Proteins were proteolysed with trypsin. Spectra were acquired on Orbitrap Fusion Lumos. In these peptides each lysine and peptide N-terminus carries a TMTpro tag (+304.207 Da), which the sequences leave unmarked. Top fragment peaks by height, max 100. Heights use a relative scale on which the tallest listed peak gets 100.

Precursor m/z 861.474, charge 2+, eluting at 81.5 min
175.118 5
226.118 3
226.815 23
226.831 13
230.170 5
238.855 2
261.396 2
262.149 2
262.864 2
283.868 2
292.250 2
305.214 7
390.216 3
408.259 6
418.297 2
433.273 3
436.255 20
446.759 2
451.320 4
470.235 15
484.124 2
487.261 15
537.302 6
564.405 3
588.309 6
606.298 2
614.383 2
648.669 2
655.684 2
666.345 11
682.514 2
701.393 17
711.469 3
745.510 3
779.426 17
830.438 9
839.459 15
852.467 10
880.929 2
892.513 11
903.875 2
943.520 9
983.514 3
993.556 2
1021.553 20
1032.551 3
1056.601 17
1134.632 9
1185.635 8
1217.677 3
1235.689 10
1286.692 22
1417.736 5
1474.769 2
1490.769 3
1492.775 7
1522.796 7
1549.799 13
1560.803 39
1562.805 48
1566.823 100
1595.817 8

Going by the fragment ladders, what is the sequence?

Precursor m/z 861.474 at 2+ works out to 1720.933 Da neutral mass.

Reading from the C-terminal end, the y series starts at water plus a proton (19.018):
y1 175.118: +156.100 = R
y2 262.149: +87.031 = S
y4 487.261: +225.112 = a gap that fits P + Q (order open)
y5 588.309: +101.048 = T
y6 701.393: +113.084 = L/I
y7 830.438: +129.045 = E
y8 943.520: +113.082 = L/I
y9 1056.601: +113.081 = L/I
y10 1185.635: +129.034 = E
y11 1286.692: +101.057 = T
End of the y ladder to MH+: 435.25 = M with the terminal +304.21

b ladder from the N-terminus, baseline proton = 1.007:
b1 436.255: +435.248 = M with the terminal +304.21
b2 537.302: +101.047 = T
b3 666.345: +129.043 = E
b4 779.426: +113.081 = L/I
b5 892.513: +113.087 = L/I
b6 1021.553: +129.040 = E
b7 1134.632: +113.079 = L/I
b8 1235.689: +101.057 = T

These singly charged ions give only part of the sequence: MTELLELT[gap 225.112]SR. I and L are not distinguished.

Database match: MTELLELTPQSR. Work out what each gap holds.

225.112 = PQ (calculated 225.111)
The peptide's calculated mass is 1720.935 Da.

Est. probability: 0.99
Ion assignments:
175.118,y1
226.118,PQ internal
262.149,y2
305.214,intact tag
408.259,a1
436.255,b1
470.235,y4-17
487.261,y4
537.302,b2
588.309,y5
666.345,b3
701.393,y6
779.426,b4
830.438,y7
852.467,prec-18^2
892.513,b5
943.520,y8
993.556,a6
1021.553,b6
1056.601,y9
1134.632,b7
1185.635,y10
1217.677,b8-18
1235.689,b8
1286.692,y11